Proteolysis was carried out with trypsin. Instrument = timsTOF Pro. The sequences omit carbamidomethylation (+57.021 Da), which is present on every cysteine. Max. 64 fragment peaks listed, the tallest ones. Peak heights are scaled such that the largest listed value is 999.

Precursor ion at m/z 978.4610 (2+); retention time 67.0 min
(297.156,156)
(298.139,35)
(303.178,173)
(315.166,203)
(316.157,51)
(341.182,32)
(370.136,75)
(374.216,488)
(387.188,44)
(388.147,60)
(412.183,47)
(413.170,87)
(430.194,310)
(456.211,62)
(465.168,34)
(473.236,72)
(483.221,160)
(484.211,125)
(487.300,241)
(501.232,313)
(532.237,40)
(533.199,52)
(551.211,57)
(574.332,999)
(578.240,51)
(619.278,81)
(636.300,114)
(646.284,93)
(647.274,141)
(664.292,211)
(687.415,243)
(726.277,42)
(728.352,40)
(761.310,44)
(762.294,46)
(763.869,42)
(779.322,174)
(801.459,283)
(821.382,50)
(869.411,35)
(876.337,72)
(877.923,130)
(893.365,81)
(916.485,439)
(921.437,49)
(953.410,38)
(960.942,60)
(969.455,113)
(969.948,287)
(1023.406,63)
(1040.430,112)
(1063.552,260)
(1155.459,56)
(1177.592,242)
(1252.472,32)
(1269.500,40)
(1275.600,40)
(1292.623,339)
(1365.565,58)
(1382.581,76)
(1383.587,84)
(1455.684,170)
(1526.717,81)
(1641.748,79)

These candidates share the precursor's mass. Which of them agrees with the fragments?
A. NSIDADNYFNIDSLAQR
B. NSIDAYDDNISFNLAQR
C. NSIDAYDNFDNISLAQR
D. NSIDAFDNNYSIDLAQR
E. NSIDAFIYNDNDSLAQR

C, namely NSIDAYDNFDNISLAQR. Matching b and y ions: 20 for A, 18 for B, 28 for C, 14 for D and 16 for E.

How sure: secure
Identified fragments:
297.156 → b3-H2O
298.139 → b3-NH3
303.178 → y2
315.166 → b3
374.216 → y3
387.188 → int. SIDA
412.183 → b4-H2O
413.170 → b4-NH3
430.194 → b4
473.236 → a5
483.221 → b5-H2O
487.300 → y4
501.232 → b5
574.332 → y5
636.300 → a6
646.284 → b6-H2O
647.274 → b6-NH3
664.292 → b6
687.415 → y6
728.352 → y12²⁺
761.310 → b7-H2O
762.294 → b7-NH3
763.869 → y13²⁺
779.322 → b7
801.459 → y7
821.382 → y14²⁺
869.411 → y15-NH3²⁺
876.337 → b8-NH3
877.923 → y15²⁺
893.365 → b8
916.485 → y8
921.437 → y16²⁺
969.455 → parent-H2O²⁺
969.948 → parent-NH3²⁺
1023.406 → b9-NH3
1040.430 → b9
1063.552 → y9
1155.459 → b10
1177.592 → y10
1252.472 → b11-NH3
1269.500 → b11
1275.600 → y11-NH3
1292.623 → y11
1365.565 → b12-NH3
1382.581 → b12
1383.587 → b12+i
1455.684 → y12
1526.717 → y13
1641.748 → y14